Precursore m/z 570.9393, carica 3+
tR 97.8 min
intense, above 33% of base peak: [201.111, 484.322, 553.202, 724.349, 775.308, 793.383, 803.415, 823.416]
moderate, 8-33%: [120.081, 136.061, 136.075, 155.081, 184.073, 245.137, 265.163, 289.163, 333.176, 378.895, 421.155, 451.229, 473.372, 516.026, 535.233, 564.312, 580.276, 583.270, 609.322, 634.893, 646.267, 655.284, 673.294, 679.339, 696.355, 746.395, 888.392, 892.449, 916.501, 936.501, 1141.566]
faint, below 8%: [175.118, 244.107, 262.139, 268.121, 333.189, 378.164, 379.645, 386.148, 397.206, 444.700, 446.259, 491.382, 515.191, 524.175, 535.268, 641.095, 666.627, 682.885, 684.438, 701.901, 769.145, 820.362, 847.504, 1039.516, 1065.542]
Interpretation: LM(ox)C(cam)PQEIVDYIADK, high
Mods: oxidation on M2 and carbamidomethylation on C3
Chemical formula: C74H119N17O25S2
Matched intensity: 38%
Bonds covered: 9 of 13
Species: Mus musculus
Neutral mass: 1709.796 Da
Order not fixed by the main ion series: L1-C3, P4-Q5, D13-K14
Peak assignments:
mz,ion
136.075,imm Y
262.139,y2+
333.176,y3+
378.164,VDY internal
386.148,C(cam)PQ internal
421.155,b3+
446.259,y4+
515.191,C(cam)PQE internal
609.322,y5+
646.267,b5+
724.349,y6+
775.308,b6+
823.416,y7+
888.392,b7+
936.501,y8+
1065.542,y9+

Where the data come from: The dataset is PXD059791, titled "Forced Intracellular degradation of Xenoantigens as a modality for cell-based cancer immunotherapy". The sample material stems from Mus musculus. The study tests whether mesenchymal stromal cells engineered to express ovalbumin fused to degron sequences (UBvR or RNP4) present more antigen peptides on MHC class I and work better as a cancer vaccine. H2-Kb-bound peptides were isolated from control MSCs and from MSCs expressing OVA, RNP-OVA or UBvR-OVA (4 per group) and sequenced by immunopeptidomics. Experimental condition: material: mesenchymal stromal cells; extract: H2-Kb-bound peptides (MHC class I immunoprecipitation). The enzyme used for digestion was trypsin. Measurements were performed with Orbitrap Fusion Lumos as the instrument.